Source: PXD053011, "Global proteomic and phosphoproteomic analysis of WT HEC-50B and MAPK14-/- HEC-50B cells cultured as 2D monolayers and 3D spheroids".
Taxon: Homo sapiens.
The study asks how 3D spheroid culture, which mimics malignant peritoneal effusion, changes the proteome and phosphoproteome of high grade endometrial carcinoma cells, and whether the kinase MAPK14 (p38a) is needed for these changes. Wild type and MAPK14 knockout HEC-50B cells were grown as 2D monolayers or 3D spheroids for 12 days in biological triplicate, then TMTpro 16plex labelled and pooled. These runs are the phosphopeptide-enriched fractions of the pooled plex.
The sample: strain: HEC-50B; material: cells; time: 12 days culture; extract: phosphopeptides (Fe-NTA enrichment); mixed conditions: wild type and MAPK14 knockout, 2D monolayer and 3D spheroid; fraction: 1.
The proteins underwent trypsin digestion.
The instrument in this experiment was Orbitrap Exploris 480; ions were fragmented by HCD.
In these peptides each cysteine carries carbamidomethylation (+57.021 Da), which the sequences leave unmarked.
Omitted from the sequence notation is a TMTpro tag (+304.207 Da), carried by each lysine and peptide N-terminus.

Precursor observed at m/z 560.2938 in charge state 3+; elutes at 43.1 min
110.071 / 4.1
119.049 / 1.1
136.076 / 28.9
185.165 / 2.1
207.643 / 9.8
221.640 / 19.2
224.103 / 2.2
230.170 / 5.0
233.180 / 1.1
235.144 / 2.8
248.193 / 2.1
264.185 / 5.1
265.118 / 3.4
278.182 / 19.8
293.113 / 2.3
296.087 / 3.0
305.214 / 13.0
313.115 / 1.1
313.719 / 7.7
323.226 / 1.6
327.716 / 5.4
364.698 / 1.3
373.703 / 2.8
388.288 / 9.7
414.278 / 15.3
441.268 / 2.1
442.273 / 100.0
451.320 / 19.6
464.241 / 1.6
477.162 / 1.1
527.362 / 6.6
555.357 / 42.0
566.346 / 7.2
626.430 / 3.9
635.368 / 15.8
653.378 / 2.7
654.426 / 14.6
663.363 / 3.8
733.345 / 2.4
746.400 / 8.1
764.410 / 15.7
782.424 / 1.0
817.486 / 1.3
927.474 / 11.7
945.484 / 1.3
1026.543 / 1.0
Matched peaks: 451.320: y1 +K | 566.346: y2 +D | 733.345: y3 +S(ph) | 442.273: b1 +H | 221.640: b1²⁺ | 555.357: b2 +L | 278.182: b2²⁺ | 654.426: b3 +V | 327.716: b3²⁺ | 817.486: b4 +Y | 635.368: y3-H3PO4 | 764.410: y4-H3PO4 | 927.474: y5-H3PO4 | 464.241: y5-H3PO4²⁺ | 1026.543: y6-H3PO4 | 414.278: a1 | 527.362: a2 | 626.430: a3 | 265.118: int. YE-CO | 293.113: int. YE | 110.071: H immonium | 136.076: Y immonium | 305.214: intact tag
Likeliest peptide: HLVYES(ph)DK - almost certain
Matched intensity: 82%
Bonds covered: 7 of 7
From protein: Reticulocalbin-1 (RCN1, Q15293)
Residues: 287-294